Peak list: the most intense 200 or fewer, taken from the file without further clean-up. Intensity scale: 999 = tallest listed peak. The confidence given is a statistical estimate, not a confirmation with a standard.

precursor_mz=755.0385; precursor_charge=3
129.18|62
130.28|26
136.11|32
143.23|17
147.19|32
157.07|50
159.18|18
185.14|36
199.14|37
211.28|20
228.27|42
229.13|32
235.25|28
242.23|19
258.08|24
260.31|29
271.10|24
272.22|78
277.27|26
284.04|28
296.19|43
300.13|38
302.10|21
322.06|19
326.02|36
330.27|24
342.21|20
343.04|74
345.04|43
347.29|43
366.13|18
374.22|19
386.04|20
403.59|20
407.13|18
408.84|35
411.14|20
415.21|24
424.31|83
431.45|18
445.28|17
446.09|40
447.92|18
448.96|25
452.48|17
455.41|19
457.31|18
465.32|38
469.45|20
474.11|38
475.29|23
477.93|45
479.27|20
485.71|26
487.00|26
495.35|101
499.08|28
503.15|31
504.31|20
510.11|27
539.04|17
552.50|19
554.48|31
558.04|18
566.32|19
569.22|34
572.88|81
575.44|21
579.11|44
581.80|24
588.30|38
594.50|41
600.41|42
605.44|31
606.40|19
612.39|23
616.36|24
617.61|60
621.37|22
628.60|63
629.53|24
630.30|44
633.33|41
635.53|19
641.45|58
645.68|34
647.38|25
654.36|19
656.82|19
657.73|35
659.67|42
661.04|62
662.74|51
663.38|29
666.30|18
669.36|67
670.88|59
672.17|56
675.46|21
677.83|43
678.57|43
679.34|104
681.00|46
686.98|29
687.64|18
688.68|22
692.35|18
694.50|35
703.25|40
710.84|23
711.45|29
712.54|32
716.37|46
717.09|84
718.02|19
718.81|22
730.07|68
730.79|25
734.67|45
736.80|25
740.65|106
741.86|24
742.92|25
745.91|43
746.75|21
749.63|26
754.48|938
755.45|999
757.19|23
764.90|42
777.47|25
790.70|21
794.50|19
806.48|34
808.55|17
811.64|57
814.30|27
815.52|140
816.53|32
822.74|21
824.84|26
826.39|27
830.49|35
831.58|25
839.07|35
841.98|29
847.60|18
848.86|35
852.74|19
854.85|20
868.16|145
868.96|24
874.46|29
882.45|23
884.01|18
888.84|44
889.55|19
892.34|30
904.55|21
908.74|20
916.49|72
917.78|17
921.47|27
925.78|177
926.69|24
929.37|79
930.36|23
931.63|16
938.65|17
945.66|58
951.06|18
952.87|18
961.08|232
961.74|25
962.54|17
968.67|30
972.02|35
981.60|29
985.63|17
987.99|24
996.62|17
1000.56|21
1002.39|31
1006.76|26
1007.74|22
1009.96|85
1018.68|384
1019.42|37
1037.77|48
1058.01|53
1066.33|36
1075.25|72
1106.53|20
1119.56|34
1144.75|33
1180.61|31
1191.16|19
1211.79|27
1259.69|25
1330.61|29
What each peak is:
* 147.19 = y1
* 347.29 = y3
* 510.11 = y4
* 647.38 = y5
* 815.52 = y7
* 929.37 = y8
* 465.32 = y8(2+)
* 572.88 = y10(2+)
* 1259.69 = y11
* 1330.61 = y12
* 730.07 = y13(2+)
* 868.16 = y15(2+)
* 925.78 = y16(2+)
* 961.08 = y17(2+)
* 1018.68 = y18(2+)
* 1075.25 = y19(2+)
* 343.04 = b3
* 1119.56 = b10
* 1002.39 = b18(2+)
* 1009.96 = y18-NH3(2+) or y18-H2O(2+)
* 136.11 = immonium Y
* 816.53 = y7 M+1
* 930.36 = y8 M+1
Candidates, best first:
- [Carbamyl]-AIDADFEKADSKNPAHYSIK (60%)
Measured neutral mass: 2262.094 Da

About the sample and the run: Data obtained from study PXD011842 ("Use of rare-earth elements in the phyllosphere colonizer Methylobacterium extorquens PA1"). The sample analysed here came from Methylorubrum extorquens PA1. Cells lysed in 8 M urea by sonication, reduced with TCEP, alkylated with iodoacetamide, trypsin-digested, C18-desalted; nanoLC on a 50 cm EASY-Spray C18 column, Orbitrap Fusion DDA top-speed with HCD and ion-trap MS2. Conditions of this sample: strain: PA1; material: bacterial cells. Enzyme: trypsin. Spectra were recorded on Orbitrap Fusion using HCD fragmentation. Fragment m/z values are accurate only to about 0.5.